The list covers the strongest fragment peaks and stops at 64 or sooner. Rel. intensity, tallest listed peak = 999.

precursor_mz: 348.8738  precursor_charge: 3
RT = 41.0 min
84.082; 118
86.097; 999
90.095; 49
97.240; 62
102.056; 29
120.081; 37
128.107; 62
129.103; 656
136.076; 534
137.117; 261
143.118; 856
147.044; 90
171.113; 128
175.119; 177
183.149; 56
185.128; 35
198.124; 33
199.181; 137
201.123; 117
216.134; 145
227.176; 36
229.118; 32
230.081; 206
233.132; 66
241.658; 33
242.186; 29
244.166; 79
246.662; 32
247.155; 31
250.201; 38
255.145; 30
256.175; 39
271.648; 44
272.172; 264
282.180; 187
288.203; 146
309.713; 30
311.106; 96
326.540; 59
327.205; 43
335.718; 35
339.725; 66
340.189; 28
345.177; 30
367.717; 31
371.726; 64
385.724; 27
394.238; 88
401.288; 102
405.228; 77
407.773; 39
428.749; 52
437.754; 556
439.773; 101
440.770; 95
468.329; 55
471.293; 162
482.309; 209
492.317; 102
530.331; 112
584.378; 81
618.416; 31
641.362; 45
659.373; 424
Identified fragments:
m/z 86.097: Imm-L/I
m/z 143.118: a2
m/z 437.754: y7++
m/z 659.373: y5
m/z 175.119: y1
m/z 288.203: y2
m/z 216.134: int SK
m/z 199.181: int IL-CO
m/z 171.113: b2
m/z 84.082: Imm-K-NH3
m/z 201.123: int LS
m/z 530.331: y4
m/z 401.288: y3
m/z 394.238: y6++
m/z 428.749: y7-H2O++
m/z 641.362: y5-H2O
m/z 227.176: int IL
m/z 198.124: int SK-H2O
m/z 345.177: int SKE
m/z 102.056: Imm-E
m/z 385.724: y6-NH3++
Matches:
1. GLSKEEILR: 99%
Calculated mass: 1043.5975 Da | Explained intensity: 50% | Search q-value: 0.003 | Source protein: Sphingosine-1-phosphate lyase (Sply, Q9V7Y2) | Species: Drosophila melanogaster | Observed mass: 1043.600 Da

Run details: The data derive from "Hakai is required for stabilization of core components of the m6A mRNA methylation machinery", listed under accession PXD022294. Derived from Drosophila melanogaster. The sample: strain: S2R+; material: cells; silac mix: Hakai knockdown (heavy) vs lacZ control knockdown (light), forward. Protein cleavage by trypsin. Measured on Q Exactive Plus (HCD).